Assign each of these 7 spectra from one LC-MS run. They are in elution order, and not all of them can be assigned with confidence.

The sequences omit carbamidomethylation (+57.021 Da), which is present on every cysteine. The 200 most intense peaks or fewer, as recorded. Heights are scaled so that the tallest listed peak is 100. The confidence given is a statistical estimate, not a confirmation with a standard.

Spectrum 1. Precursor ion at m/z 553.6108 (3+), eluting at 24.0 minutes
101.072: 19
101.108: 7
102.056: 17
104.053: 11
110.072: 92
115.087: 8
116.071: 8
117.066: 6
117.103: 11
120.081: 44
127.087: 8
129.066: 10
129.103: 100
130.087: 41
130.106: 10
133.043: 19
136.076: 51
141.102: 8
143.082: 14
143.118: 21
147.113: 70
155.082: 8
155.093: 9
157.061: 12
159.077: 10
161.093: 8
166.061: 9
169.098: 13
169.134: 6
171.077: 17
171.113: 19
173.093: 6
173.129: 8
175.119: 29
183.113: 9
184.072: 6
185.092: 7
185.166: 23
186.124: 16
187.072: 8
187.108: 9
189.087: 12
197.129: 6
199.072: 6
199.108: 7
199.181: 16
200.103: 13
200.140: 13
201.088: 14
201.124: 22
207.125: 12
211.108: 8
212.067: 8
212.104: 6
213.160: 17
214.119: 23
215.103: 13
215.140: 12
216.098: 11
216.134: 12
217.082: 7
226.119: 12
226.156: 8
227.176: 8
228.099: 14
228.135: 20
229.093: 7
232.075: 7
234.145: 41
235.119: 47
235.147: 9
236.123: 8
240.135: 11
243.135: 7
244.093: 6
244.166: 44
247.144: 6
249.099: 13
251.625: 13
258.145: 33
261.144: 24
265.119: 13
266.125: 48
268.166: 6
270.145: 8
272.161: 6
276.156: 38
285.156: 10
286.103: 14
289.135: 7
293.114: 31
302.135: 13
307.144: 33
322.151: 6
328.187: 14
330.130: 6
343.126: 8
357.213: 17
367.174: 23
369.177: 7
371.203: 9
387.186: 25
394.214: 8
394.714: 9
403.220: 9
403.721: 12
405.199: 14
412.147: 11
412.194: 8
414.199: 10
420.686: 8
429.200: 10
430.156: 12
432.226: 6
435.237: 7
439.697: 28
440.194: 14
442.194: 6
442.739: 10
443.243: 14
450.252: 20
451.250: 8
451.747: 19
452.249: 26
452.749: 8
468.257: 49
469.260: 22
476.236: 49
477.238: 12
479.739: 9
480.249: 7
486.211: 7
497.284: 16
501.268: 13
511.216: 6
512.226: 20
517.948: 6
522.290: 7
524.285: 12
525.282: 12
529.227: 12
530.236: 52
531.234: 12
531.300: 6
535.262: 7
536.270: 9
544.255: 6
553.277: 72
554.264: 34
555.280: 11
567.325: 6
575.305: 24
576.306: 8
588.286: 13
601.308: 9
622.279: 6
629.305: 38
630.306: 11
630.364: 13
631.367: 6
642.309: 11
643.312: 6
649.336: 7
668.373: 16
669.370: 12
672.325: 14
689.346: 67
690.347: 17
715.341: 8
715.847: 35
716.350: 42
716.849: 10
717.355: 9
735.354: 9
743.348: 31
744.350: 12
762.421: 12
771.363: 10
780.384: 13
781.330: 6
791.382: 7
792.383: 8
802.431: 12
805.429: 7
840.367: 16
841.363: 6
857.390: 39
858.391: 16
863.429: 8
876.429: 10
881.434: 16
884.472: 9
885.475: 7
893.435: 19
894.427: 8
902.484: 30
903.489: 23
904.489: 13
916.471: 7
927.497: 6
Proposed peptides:
1. HQTYVNNLNVAEEK 99%
Theoretical neutral mass: 1657.8060 Da
Specificity: one end was not made by the enzyme
Labelled peaks:
imm. Q	101.072
imm. K	101.108
imm. E	102.056
imm. H	110.072
y1-H2O	129.103
y1-NH3	130.087
y1-H2O isotope	130.106
imm. Y	136.076
y1	147.113
b2-NH3	249.099
y2-H2O	258.145
b2	266.125
y2	276.156
int. NVA	285.156
int. AEE	330.130
b3	367.174
y3-H2O	387.186
y3	405.199
int. NVAE	414.199
b7-NH3++	420.686
b7++	429.200
y4	476.236
y4 isotope	477.238
b4-H2O	512.226
b4	530.236
b4 isotope	531.234
y5	575.305
y5 isotope	576.306
a5	601.308
b5	629.305
b5 isotope	630.306
y6-NH3	672.325
y6	689.346
y6 isotope	690.347
b6	743.348
b6 isotope	744.350
y7	802.431
b7-NH3	840.367
b7	857.390
b7 isotope	858.391
y8	916.471

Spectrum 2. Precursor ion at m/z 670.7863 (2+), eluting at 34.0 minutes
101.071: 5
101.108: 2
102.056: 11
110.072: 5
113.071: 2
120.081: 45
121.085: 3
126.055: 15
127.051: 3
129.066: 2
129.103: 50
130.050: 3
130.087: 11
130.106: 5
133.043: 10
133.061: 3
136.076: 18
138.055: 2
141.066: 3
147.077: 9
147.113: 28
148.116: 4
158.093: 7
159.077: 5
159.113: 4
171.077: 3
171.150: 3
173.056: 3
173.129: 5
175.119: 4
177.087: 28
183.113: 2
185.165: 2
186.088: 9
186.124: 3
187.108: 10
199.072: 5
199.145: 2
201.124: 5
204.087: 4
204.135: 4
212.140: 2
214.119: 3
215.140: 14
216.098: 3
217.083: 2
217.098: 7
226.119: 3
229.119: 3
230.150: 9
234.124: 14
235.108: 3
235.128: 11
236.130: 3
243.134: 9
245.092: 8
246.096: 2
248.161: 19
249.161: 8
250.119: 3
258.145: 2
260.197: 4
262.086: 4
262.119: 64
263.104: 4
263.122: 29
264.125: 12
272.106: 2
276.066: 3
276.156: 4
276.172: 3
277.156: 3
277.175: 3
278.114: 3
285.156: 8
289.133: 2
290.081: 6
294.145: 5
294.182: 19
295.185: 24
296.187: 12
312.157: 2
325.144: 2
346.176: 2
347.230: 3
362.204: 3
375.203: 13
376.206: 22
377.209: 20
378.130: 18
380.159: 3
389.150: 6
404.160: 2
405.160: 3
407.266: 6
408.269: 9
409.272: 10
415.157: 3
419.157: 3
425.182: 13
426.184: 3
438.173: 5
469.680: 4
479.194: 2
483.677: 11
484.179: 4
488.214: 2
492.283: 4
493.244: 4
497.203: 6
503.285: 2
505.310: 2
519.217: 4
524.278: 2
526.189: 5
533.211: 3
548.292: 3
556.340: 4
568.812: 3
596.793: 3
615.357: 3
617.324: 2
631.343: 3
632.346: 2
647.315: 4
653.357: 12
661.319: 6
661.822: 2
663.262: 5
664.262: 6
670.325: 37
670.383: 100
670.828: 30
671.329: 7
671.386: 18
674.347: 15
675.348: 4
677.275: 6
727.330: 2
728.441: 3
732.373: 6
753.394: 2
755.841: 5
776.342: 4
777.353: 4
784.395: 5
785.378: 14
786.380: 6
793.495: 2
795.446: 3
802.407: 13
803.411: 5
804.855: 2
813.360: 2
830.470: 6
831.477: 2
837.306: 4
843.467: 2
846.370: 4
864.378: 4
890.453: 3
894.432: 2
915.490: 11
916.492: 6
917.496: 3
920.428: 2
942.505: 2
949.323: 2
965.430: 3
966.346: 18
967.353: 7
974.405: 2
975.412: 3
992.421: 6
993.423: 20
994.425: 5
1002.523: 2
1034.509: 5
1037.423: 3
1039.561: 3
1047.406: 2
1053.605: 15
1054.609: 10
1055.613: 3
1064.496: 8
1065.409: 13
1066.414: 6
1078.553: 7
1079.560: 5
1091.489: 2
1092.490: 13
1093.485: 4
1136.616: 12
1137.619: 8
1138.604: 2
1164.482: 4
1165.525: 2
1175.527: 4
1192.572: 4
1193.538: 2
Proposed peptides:
1. CKDCLCEVVSA 65%
2. none of these 35%
Labelled peaks:
imm. K	101.108
imm. E	102.056
a1	133.043
y2-H2O	159.077
y2	177.087
y3-H2O	258.145
b2-NH3	272.106
y3	276.156
b2	289.133
b3	404.160
b6++	419.157
b7++	483.677
b7++ isotope	484.179
b8++	533.211
b5	677.275
b6	837.306
b7-NH3	949.323
b7	966.346
b7 isotope	967.353
a8	1037.423
b8-H2O	1047.406
b8	1065.409
b8 isotope	1066.414
b9	1164.482

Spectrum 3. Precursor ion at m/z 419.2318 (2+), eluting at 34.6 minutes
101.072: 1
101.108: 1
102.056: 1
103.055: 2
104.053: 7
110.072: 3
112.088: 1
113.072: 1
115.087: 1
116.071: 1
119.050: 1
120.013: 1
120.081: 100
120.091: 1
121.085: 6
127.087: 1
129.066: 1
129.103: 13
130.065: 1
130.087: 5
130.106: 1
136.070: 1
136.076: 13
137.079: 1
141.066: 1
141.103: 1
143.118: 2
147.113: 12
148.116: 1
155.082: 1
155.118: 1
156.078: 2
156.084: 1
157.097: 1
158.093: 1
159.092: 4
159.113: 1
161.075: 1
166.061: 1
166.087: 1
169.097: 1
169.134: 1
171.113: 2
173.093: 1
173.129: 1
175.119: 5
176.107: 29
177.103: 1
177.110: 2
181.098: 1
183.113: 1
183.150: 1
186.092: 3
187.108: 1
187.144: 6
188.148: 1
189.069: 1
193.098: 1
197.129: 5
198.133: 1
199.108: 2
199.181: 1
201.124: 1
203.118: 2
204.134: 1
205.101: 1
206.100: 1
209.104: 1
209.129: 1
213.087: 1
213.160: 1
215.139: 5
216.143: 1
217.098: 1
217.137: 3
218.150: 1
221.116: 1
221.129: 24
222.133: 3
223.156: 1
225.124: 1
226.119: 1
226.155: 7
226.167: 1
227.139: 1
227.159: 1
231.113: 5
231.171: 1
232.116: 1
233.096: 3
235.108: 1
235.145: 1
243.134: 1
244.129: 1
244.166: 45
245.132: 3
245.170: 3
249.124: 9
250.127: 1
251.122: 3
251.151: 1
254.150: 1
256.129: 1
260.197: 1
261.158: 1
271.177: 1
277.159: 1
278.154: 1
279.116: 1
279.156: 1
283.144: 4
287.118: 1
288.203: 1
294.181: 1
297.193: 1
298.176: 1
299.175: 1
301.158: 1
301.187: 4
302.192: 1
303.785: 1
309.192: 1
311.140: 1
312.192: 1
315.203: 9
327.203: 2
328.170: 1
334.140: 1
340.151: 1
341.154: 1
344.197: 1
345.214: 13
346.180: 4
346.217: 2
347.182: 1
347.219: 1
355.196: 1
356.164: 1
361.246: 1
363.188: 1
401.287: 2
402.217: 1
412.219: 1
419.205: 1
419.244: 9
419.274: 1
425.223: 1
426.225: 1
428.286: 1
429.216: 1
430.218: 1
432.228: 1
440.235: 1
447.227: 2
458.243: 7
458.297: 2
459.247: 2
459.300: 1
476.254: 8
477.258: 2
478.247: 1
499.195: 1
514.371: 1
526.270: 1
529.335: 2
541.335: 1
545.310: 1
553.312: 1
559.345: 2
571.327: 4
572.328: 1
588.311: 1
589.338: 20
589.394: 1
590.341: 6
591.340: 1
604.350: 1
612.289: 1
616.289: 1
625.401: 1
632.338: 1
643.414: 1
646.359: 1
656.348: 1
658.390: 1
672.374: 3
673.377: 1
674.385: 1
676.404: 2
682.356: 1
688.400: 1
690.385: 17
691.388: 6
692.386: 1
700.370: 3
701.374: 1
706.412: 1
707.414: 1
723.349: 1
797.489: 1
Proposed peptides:
1. FTIMTPK 99%
Theoretical neutral mass: 836.4466 Da
Specificity: one end was not made by the enzyme
Labelled peaks:
imm. K	101.108
imm. M	104.053
imm. F	120.081
imm. F isotope	121.085
y1-H2O	129.103
y1-NH3	130.087
y1-H2O isotope	130.106
y1	147.113
y1 isotope	148.116
int. TP-CO	171.113
int. TP-H2O	181.098
int. TI-CO	187.144
int. TI-CO isotope	188.148
int. TI-H2O	197.129
int. TI-H2O isotope	198.133
int. TP	199.108
int. MT-CO	205.101
int. TI	215.139
int. TI isotope	216.143
int. IM-CO	217.137
a2	221.129
a2 isotope	222.133
y2-H2O	226.155
y2-NH3	227.139
y2-H2O isotope	227.159
b2-H2O	231.113
b2-H2O isotope	232.116
int. MT	233.096
y2	244.166
int. IM	245.132
y2 isotope	245.170
b2	249.124
b2 isotope	250.127
y3-H2O	327.203
int. TIM-H2O	328.170
b3-H2O	344.197
y3	345.214
int. TIM	346.180
y3 isotope	346.217
int. TIM isotope	347.182
y3 2nd isotope	347.219
int. TIMT	447.227
y4-H2O	458.243
y4-H2O isotope	459.247
y4	476.254
y4 isotope	477.258
y5-H2O	571.327
y5-H2O isotope	572.328
y5	589.338
y5 isotope	590.341
y5 2nd isotope	591.340
y6-H2O	672.374
y6-H2O isotope	673.377
y6-H2O 2nd isotope	674.385
y6	690.385
y6 isotope	691.388
y6 2nd isotope	692.386

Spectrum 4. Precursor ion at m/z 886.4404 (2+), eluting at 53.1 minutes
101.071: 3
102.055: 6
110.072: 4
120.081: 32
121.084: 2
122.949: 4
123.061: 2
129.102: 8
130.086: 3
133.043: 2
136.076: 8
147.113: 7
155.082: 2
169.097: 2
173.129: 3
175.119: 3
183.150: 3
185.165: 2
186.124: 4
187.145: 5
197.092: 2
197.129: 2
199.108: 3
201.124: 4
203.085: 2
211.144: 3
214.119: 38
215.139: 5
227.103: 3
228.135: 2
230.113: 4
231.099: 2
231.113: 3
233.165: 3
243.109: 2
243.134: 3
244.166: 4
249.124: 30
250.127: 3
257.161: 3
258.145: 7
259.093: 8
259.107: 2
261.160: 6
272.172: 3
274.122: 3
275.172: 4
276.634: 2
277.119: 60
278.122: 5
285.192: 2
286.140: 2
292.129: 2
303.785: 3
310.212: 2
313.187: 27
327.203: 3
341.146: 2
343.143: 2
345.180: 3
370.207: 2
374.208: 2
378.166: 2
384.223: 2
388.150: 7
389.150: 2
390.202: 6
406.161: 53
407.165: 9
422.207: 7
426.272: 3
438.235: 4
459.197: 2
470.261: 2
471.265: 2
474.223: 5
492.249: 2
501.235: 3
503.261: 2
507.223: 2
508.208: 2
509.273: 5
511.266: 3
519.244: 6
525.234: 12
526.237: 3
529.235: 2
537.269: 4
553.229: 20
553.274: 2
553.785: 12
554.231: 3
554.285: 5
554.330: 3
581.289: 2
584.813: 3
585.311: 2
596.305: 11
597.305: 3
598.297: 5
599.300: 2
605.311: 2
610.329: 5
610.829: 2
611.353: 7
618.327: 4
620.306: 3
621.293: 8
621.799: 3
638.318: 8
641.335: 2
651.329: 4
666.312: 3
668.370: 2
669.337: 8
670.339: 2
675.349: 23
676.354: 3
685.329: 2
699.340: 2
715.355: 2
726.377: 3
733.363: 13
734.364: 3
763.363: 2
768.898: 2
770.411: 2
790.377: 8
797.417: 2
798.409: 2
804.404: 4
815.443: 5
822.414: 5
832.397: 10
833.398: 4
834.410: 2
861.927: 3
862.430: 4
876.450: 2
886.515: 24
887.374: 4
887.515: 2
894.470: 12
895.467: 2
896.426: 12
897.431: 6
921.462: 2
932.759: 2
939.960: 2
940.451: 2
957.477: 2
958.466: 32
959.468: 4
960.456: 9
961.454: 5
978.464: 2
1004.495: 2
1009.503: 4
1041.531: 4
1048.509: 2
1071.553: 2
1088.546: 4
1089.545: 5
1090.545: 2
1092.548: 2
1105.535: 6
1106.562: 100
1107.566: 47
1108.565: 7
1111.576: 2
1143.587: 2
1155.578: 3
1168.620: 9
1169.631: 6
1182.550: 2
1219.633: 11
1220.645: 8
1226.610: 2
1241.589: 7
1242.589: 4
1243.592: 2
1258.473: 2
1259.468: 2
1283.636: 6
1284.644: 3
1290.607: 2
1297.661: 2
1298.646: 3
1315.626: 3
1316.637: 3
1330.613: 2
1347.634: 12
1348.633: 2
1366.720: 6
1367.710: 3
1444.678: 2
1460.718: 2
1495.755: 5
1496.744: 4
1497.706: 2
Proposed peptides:
1. FEEFLPIYHSAYQK 99%
Theoretical neutral mass: 1770.8617 Da
Specificity: one end was not made by the enzyme
Labelled peaks:
imm. Q	101.071
imm. E	102.055
imm. H	110.072
imm. F	120.081
imm. F isotope	121.084
y1-H2O	129.102
y1-NH3	130.086
imm. Y	136.076
y1	147.113
int. LP-CO	183.150
int. LP	211.144
int. EE-CO	231.099
int. FL-CO	233.165
a2	249.124
a2 isotope	250.127
y2-H2O	257.161
y2-NH3	258.145
int. EE	259.093
b2-H2O	259.107
int. FL	261.160
y2	275.172
b2	277.119
b2 isotope	278.122
int. YQ	292.129
int. PIY	374.208
a3	378.166
b3-H2O	388.150
b3-H2O isotope	389.150
int. EFL	390.202
b3	406.161
b3 isotope	407.165
y3	438.235
int. YHSA	459.197
y4-NH3	492.249
y4	509.273
int. PIYH	511.266
int. EEFL	519.244
a4	525.234
a4 isotope	526.237
b4	553.229
y9++	553.785
b4 isotope	554.231
y9++ isotope	554.285
y5	596.305
y5 isotope	597.305
int. PIYHS	598.297
int. PIYHS isotope	599.300
y10++	610.329
y10++ isotope	610.829
a5	638.318
b5	666.312
int. PIYHSA	669.337
int. PIYHSA isotope	670.339
y11-NH3++	675.349
y6-H2O	715.355
y6	733.363
y6 isotope	734.364
b6	763.363
b7	876.450
y7	896.426
y7 isotope	897.431
y8	1009.503
y9-H2O	1088.546
y9-NH3	1089.545
y9-NH3 isotope	1090.545
y9	1106.562
y9 isotope	1107.566
y9 2nd isotope	1108.565
b11-H2O	1316.637
y11	1366.720
y12	1495.755
b12	1497.706

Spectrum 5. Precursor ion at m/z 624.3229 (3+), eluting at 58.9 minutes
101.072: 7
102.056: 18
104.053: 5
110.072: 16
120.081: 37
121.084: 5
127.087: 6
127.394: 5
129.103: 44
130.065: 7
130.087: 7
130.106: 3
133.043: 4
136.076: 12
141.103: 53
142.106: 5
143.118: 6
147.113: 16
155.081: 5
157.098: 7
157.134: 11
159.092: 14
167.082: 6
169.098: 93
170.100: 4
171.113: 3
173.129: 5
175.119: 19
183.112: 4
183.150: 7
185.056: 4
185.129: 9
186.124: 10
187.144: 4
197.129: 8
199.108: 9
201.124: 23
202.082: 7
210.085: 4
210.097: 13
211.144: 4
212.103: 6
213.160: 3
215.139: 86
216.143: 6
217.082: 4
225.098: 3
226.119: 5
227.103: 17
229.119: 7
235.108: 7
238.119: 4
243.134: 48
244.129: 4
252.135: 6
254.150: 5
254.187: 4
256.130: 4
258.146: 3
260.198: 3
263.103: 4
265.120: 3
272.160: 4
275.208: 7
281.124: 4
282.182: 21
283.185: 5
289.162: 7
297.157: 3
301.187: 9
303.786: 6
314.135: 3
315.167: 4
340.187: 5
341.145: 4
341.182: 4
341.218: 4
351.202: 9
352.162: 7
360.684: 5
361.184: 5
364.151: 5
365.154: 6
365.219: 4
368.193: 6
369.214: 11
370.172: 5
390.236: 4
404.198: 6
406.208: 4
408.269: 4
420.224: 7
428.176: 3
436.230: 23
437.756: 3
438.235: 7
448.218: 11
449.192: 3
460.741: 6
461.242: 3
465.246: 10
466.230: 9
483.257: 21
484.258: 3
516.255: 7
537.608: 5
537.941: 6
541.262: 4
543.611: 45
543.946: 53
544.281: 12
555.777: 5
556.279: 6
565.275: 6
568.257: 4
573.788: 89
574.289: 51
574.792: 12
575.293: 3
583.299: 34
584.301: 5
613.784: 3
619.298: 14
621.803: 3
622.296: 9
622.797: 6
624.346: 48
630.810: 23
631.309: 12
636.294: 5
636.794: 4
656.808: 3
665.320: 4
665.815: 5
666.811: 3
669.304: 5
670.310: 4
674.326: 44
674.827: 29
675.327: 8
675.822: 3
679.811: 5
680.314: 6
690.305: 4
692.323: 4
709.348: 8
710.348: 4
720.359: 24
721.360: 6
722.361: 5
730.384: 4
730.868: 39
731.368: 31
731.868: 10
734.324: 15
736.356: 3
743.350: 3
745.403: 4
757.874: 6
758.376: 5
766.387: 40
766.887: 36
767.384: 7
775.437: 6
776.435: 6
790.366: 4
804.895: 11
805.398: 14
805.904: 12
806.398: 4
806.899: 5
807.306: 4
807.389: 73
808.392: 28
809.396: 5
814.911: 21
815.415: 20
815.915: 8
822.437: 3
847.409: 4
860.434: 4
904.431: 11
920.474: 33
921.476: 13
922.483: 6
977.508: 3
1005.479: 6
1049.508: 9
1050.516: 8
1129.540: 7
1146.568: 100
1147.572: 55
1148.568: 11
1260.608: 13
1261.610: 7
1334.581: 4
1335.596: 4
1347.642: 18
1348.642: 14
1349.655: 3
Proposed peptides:
1. LEPALSNPEISHFFNR 99%
Theoretical neutral mass: 1869.9373 Da
Specificity: one end was not made by the enzyme
Labelled peaks:
imm. E	102.056
imm. H	110.072
imm. F	120.081
imm. F isotope	121.084
int. PA-CO	141.103
int. PA-CO isotope	142.106
int. AL-CO	157.134
int. PA	169.098
int. PA isotope	170.100
int. LS-CO	173.129
y1	175.119
int. LS-H2O	183.112
int. AL	185.129
int. EP-CO	199.108
int. LS	201.124
int. SN	202.082
int. NP	212.103
a2	215.139
a2 isotope	216.143
int. SH	225.098
int. EP	227.103
b2	243.134
int. ALS-H2O	254.150
int. ALS	272.160
int. PAL	282.182
int. PAL isotope	283.185
y2	289.162
int. LSN-H2O	297.157
int. LSN	315.167
b3	340.187
int. NPE	341.145
y5++	360.684
y5++ isotope	361.184
int. PALS	369.214
y6++	404.198
int. SNPE	428.176
y3	436.230
y7++	460.741
y7++ isotope	461.242
int. PALSN	483.257
int. PALSN isotope	484.258
y8-H2O++	516.255
y14+++	543.611
y14+++ isotope	543.946
y14+++ 2nd isotope	544.281
y9-NH3++	565.275
y9++	573.788
y9++ isotope	574.289
y9++ 2nd isotope	574.792
y9++ 3rd isotope	575.293
y4	583.299
y4 isotope	584.301
y10-H2O++	621.803
y10-NH3++	622.296
y10-NH3++ isotope	622.797
y10++	630.810
y10++ isotope	631.309
y11-H2O++	665.320
y11-NH3++	665.815
y11++	674.326
y11++ isotope	674.827
y11++ 2nd isotope	675.327
y5	720.359
y5 isotope	721.360
y5 2nd isotope	722.361
y12++	730.868
y12++ isotope	731.368
y12++ 2nd isotope	731.868
y13-NH3++	757.874
y13-NH3++ isotope	758.376
y13++	766.387
y13++ isotope	766.887
y13++ 2nd isotope	767.384
y6-NH3	790.366
y6	807.389
y6 isotope	808.392
y6 2nd isotope	809.396
y14++	814.911
y14++ isotope	815.415
y14++ 2nd isotope	815.915
b8	822.437
y7	920.474
y7 isotope	921.476
y7 2nd isotope	922.483
y8	1049.508
y8 isotope	1050.516
y9-NH3	1129.540
y9	1146.568
y9 isotope	1147.572
y9 2nd isotope	1148.568
y10	1260.608
y10 isotope	1261.610
y11	1347.642
y11 isotope	1348.642
y11 2nd isotope	1349.655

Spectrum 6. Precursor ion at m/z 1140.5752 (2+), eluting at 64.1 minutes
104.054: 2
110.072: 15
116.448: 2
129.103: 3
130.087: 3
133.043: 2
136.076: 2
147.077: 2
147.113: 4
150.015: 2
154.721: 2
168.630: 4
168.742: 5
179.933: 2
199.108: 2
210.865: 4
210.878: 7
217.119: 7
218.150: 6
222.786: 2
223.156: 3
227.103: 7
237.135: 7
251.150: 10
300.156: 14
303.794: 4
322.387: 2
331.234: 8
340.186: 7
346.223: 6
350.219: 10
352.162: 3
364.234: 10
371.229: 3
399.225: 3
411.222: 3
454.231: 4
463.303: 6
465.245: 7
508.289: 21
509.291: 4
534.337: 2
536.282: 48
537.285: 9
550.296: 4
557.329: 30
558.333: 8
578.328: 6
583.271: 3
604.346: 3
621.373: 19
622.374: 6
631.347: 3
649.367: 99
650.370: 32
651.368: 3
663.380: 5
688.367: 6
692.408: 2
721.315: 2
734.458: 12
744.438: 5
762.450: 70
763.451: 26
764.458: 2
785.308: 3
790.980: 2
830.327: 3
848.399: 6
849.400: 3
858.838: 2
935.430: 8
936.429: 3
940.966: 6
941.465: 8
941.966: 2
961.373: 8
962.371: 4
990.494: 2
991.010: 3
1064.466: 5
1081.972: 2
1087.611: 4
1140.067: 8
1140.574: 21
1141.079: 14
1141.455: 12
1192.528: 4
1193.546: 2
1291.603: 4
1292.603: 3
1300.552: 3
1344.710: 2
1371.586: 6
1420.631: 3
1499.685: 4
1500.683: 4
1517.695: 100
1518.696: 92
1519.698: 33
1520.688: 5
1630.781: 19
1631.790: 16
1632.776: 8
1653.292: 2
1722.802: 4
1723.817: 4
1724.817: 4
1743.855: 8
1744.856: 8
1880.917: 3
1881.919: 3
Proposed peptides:
1. ALDVHLIPEVQESCMPELAK via the M+1 peak 99%
Theoretical neutral mass: 2278.1337 Da
Labelled peaks:
imm. M	104.054
imm. H	110.072
y1-H2O	129.103
y1-NH3	130.087
imm. C(cam)	133.043
y1	147.113
int. PE-CO	199.108
y2	218.150
int. HL-CO	223.156
int. PE	227.103
int. VH	237.135
int. HL	251.150
b3	300.156
y3	331.234
int. IPE	340.186
int. VHL	350.219
int. DVH	352.162
int. HLI	364.234
a4	371.229
b4	399.225
int. PELA	411.222
int. PEVQ	454.231
int. VHLI	463.303
int. LDVH	465.245
a5	508.289
a5 isotope	509.291
b5	536.282
b5 isotope	537.285
y5	557.329
y5 isotope	558.333
int. PEVQE	583.271
a6	621.373
a6 isotope	622.374
b6-H2O	631.347
b6	649.367
b6 isotope	650.370
b6 2nd isotope	651.368
y6	688.367
a7	734.458
b7-H2O	744.438
b7	762.450
b7 isotope	763.451
b7 2nd isotope	764.458
y7	848.399
y7 isotope	849.400
y8	935.430
y8 isotope	936.429
y16++	940.966
y16++ isotope	941.465
y16++ 2nd isotope	941.966
y17++	990.494
y9	1064.466
b10	1087.611
precursor++	1140.067
precursor++ isotope	1140.574
precursor++ 2nd isotope	1141.079
y10	1192.528
y11	1291.603
y11 isotope	1292.603
b12	1344.710
y12	1420.631
y13-H2O	1499.685
y13-H2O isotope	1500.683
y13	1517.695
y13 isotope	1518.696
y13 2nd isotope	1519.698
y13 3rd isotope	1520.688
y14	1630.781
y14 isotope	1631.790
b15	1722.802
b15 isotope	1723.817
b15 2nd isotope	1724.817
y15	1743.855
y15 isotope	1744.856
y16	1880.917
y16 isotope	1881.919

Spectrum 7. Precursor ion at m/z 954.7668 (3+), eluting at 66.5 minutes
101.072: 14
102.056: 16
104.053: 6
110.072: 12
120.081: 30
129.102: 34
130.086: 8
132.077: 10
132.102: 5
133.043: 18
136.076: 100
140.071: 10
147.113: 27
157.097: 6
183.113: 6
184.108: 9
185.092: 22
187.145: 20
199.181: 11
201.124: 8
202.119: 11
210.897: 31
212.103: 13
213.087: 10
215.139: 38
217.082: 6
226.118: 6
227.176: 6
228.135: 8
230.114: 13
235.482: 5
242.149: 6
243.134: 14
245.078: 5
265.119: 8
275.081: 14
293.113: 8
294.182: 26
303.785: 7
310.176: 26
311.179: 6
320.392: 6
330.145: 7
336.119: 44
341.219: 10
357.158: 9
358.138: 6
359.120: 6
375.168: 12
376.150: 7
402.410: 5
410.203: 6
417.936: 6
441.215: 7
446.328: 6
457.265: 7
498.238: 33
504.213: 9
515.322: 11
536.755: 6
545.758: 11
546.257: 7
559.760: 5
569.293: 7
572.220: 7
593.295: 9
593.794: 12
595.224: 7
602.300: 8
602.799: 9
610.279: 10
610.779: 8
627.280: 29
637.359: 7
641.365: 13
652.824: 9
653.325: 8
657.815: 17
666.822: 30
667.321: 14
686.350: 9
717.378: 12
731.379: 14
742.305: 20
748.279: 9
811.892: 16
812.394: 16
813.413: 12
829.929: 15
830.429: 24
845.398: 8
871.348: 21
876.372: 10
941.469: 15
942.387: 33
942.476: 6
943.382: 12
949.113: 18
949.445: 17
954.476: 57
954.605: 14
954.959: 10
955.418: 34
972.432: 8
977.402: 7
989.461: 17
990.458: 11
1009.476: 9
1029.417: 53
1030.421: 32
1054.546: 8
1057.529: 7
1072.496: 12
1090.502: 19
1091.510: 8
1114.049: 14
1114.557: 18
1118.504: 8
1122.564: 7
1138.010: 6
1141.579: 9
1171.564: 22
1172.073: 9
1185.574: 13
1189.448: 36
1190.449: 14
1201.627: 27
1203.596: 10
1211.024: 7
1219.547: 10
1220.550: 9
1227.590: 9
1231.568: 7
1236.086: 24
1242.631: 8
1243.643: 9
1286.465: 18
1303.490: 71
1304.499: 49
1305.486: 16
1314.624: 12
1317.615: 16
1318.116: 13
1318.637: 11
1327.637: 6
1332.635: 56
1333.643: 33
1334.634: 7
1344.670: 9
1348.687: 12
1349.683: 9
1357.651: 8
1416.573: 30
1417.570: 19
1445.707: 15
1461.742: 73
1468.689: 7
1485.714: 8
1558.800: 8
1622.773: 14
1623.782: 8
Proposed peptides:
1. ITCEEDKLTLEILNCSAEDEGMYK via the M+1 peak 99%
Theoretical neutral mass: 2860.2817 Da
Labelled peaks:
imm. E	102.056
imm. M	104.053
y1-H2O	129.102
y1-NH3	130.086
imm. C(cam)	133.043
imm. Y	136.076
y1	147.113
a2	187.145
int. IL-CO	199.181
b2	215.139
int. ED-CO	217.082
int. IL	227.176
int. LN	228.135
int. LE	243.134
int. ED	245.078
int. NC	275.081
y2	310.176
y2 isotope	311.179
int. ILN	341.219
b3-H2O	357.158
b3	375.168
y3	441.215
int. LTLE	457.265
y4	498.238
b4	504.213
b9-H2O++	536.755
b9++	545.758
b9++ isotope	546.257
b10-H2O++	593.295
b10-H2O++ isotope	593.794
y10++	595.224
b10++	602.300
b10++ isotope	602.799
y5	627.280
b11-H2O++	657.815
b11++	666.822
b11++ isotope	667.321
y6	742.305
b6	748.279
y7	871.348
b7	876.372
y8	942.387
y8 isotope	943.382
b8-NH3	972.432
b8	989.461
b8 isotope	990.458
y9	1029.417
y9 isotope	1030.421
b9-H2O	1072.496
b9	1090.502
b9 isotope	1091.510
b10-H2O	1185.574
y10	1189.448
y10 isotope	1190.449
b10	1203.596
y11-NH3	1286.465
y11	1303.490
y11 isotope	1304.499
b11-H2O	1314.624
b11	1332.635
b11 isotope	1333.643
y12	1416.573
y12 isotope	1417.570
b12	1445.707
b13	1558.800

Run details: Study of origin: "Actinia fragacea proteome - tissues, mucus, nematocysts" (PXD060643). Biological source: Actinia fragacea. Sample conditions: extract: SDT buffer protein extract, trypsin digest. Enzyme: trypsin. Acquisition: HCD on Q Exactive HF.